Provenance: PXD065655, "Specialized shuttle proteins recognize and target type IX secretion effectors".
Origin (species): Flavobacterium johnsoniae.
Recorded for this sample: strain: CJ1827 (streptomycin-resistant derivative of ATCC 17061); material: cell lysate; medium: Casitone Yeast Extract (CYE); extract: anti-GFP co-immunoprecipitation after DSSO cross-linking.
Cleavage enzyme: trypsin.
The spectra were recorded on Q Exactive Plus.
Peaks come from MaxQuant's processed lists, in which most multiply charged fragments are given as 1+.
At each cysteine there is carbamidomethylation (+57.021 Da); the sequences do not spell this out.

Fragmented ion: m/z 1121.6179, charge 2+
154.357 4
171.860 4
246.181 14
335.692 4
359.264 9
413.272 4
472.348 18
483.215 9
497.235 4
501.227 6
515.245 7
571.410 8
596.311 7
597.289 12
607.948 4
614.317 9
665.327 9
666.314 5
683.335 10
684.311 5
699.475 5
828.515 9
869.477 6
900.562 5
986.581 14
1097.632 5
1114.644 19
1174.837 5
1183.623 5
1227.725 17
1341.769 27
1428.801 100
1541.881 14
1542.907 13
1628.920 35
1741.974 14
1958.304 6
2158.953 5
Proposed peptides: no reliable match